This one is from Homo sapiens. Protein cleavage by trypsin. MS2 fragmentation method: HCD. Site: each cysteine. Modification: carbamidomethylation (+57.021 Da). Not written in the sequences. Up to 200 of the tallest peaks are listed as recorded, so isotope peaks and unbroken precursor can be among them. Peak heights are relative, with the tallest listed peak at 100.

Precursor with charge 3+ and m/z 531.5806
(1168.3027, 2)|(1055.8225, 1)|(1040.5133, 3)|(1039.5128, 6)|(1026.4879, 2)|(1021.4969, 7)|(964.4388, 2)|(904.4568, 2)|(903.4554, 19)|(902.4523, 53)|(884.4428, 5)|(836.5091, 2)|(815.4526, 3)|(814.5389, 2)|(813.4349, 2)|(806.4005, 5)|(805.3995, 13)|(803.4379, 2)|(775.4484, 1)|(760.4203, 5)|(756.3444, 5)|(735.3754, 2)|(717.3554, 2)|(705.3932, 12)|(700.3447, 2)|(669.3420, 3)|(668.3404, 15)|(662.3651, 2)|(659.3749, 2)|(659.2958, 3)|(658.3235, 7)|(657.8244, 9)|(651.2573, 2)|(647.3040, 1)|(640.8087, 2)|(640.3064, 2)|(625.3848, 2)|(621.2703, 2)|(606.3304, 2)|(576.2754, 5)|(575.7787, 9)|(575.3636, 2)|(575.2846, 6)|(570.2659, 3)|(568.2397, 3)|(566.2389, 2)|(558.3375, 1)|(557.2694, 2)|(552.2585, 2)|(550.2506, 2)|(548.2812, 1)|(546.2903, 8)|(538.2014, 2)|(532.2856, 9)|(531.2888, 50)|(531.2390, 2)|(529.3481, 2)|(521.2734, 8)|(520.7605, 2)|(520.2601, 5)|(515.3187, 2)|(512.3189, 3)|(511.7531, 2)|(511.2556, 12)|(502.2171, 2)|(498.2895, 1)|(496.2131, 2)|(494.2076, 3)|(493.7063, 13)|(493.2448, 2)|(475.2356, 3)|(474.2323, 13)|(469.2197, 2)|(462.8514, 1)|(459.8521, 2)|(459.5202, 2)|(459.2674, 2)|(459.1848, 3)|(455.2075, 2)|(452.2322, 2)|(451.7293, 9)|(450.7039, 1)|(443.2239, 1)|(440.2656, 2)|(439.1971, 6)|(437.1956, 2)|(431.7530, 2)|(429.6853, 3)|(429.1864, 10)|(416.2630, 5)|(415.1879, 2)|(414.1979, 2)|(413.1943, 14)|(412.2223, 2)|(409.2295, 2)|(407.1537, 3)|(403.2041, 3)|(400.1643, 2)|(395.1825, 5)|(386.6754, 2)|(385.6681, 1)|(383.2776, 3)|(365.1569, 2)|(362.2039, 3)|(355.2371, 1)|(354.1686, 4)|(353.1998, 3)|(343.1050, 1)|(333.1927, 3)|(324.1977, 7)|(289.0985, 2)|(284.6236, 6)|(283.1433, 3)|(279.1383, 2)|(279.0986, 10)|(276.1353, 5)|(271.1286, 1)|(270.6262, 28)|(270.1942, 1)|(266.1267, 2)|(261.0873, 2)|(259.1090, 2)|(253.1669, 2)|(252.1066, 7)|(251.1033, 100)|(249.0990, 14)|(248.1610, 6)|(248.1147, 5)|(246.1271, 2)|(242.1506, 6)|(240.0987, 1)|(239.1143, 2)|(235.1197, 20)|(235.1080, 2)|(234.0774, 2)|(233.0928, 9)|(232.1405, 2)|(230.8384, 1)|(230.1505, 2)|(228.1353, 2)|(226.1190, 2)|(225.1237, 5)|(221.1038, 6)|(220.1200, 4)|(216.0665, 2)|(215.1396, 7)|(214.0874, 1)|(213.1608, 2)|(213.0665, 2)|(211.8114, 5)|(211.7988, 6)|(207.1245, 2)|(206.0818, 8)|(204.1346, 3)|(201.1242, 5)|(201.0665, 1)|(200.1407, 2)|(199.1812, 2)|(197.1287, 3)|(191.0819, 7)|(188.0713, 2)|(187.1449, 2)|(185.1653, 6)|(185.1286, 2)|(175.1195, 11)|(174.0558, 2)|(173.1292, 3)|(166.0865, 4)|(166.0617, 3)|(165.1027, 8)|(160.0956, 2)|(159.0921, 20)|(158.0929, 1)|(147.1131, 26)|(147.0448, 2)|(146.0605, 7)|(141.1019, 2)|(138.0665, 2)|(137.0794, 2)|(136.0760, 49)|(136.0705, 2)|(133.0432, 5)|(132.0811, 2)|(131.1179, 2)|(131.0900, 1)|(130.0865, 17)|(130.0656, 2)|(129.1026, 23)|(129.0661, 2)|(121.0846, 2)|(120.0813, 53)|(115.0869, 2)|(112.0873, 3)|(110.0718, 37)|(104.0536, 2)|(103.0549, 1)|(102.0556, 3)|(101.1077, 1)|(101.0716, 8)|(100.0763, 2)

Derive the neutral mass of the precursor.
Result 1591.720 Da; calc: (m/z − 1.00728) × 3.

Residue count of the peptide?
Its length is 12 residues.

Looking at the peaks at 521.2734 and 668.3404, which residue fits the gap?
A residue mass of 147.0684, that of phenylalanine (F), matches the observed gap of 147.0670.

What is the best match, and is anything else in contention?
1) DYFQHPHFSTWK [high, 99%]

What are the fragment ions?
- 147.11: y1
- 333.19: y2
- 521.27: y4
- 668.34: y5
- 805.40: y6
- 403.20: y6 2+
- 902.45: y7
- 451.73: y7 2+
- 1039.51: y8
- 520.26: y8 2+
- 657.82: y10 2+
- 279.10: b2
- 129.10: y1-H2O
- 130.09: y1-NH3
- 884.44: y7-H2O
- 1021.50: y8-H2O
- 511.26: y8-H2O 2+
- 575.28: y9-H2O 2+
- 575.78: y9-NH3 2+
- 261.09: b2-H2O
- 385.67: b6-H2O 2+
- 251.10: a2
- 207.12: internal-HP-CO
- 235.11: internal-FS
- 235.12: internal-HP
- 266.13: internal-QH
- 276.14: internal-FQ
- 413.19: internal-FQH
- 439.20: internal-YFQ
- 469.22: internal-PHFS
- 570.27: internal-PHFST
- 756.34: internal-PHFSTW
- 101.07: immonium Q
- 101.11: immonium K
- 110.07: immonium H
- 120.08: immonium F
- 136.08: immonium Y
- 159.09: immonium W
- 121.08: immonium F M+1
- 131.09: y1-NH3 M+1
- 137.08: immonium Y M+1
- 160.10: immonium W M+1
- 252.11: a2 M+1
- 414.20: internal-FQH M+1
- 452.23: y7 2+ M+1
- 511.75: y8-H2O 2+ M+1
- 520.76: y8 2+ M+1
- 576.28: y9-NH3 2+ M+1
- 658.32: y10 2+ M+1
- 669.34: y5 M+1
- 806.40: y6 M+1
- 903.46: y7 M+1
- 904.46: y7 M+2
- 1040.51: y8 M+1

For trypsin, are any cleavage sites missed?
None present.

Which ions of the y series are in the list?
y1, y2, y4, y5, y6, y7, y8 and y10.